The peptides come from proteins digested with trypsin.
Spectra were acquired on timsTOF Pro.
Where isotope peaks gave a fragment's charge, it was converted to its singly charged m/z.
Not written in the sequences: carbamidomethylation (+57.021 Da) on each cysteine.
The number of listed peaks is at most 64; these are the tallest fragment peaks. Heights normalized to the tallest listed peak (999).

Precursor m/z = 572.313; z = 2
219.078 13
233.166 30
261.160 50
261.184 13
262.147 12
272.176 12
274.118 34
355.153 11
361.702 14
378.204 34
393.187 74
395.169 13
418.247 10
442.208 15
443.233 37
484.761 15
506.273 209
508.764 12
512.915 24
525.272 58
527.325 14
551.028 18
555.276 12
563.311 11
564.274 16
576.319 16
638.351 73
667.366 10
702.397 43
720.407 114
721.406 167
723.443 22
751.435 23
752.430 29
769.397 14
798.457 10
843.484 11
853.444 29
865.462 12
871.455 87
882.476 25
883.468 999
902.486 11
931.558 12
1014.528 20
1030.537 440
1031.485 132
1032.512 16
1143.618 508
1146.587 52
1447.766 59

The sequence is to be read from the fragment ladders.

Taking the precursor at m/z 572.313 with its charge of 2+, we get a neutral mass of 1142.611 Da.

Series: y; read from: C-terminus; start: water plus a proton (19.018):
y2 262.147: +243.129 = perhaps D + K, or R + S (order unknown)
y3 393.187: +131.040 = M
y4 506.273: +113.086 = L/I
y? 720.407: +214.134 = perhaps L/I + T (order unknown)
y? 883.468: +163.061 = Y
y? 1030.537: +147.069 = F
Delta (MH+ - last y): 113.08 = L/I

b series read N-terminus first; origin at a proton (1.007):
b2 261.160: +260.153 = perhaps F + L/I (order unknown)
b? 638.351: +377.191 = residues not identified by this step
b? 751.435: +113.084 = L/I
b? 882.476: +131.041 = M
Difference between MH+ less water and the last b ion: 243.13 = perhaps D + K, or R + S (order unknown)

Result: LFY(214.134 Da)LM(243.129 Da), incomplete where a mass is shown. Read L as L or I.

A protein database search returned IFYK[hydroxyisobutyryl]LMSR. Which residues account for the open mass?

The gap of 214.134 is K[hydroxyisobutyryl], calculated 214.132.
The gap of 243.129 is SR, calculated 243.133.
Peptide mass: 1142.616 Da (calculated).

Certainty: 90%
Labelled peaks: MS internal at 219.078, a2 at 233.166, b2 at 261.160, y2 at 262.147, YK[hydroxyisobutyryl] internal at 378.204, y3 at 393.187, y4 at 506.273, FYK[hydroxyisobutyryl] internal at 525.272, prec-H2O(2+) at 563.311, b4 at 638.351, y5-H2O at 702.397, y5 at 720.407, a5 at 723.443, b5 at 751.435, b6-NH3 at 865.462, b6 at 882.476, y6 at 883.468, y7 at 1030.537, prec at 1143.618